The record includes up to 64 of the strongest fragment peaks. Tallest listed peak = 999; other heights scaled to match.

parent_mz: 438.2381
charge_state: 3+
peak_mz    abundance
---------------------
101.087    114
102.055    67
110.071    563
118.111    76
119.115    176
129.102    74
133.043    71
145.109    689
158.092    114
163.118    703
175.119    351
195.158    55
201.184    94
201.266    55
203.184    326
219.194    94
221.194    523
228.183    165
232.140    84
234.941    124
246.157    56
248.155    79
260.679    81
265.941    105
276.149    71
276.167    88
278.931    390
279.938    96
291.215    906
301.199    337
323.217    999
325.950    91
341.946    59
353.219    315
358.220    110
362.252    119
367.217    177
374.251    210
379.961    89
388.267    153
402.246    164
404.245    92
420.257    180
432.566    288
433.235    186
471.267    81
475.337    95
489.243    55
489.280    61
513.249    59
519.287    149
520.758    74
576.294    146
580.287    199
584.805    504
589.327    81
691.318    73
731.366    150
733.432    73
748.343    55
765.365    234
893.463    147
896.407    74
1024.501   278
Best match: [+144.1021]-MK[+144.1021]GQC[+57.0215]EK[+144.1021]
ID confidence: high, 99%
Modified residues: an iTRAQ 4-plex tag on the N-terminus, an iTRAQ 4-plex tag on K2, carbamidomethylation on C5 and an iTRAQ 4-plex tag on K7; Precursor mass error: -6.1 ppm; Cleavages seen: 5 of 6; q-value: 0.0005; Observed mass: 1311.692 Da; Order not fixed by the main ion series: G3-Q4
Assignments:
| m/z | ion |
|---|---|
| 291.215 | y1 |
| 145.109 | intact tag |
| 432.566 | precursor-NH3+++ |
| 765.365 | y5 |
| 580.287 | y3 |
| 420.257 | y2 |
| 367.217 | b4++ |
| 402.246 | y2-H2O |
| 519.287 | y6++ |
| 893.463 | b5 |
| 248.155 | a1 |
| 733.432 | b4 |
| 691.318 | y4-NH3 |
| 276.149 | b1 |
| 133.043 | Imm-C(cam) |
| 102.055 | Imm-E |
| 748.343 | y5-NH3 |

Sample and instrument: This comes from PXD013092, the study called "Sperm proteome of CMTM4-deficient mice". The sample was prepared from Mus musculus. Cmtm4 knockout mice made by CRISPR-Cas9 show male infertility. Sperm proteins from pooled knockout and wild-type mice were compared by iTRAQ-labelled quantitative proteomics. Conditions of this sample: material: sperm; itraq mix: Cmtm4 knockout and wild type. Digestion enzyme: trypsin. Note that the instrument was Q Exactive.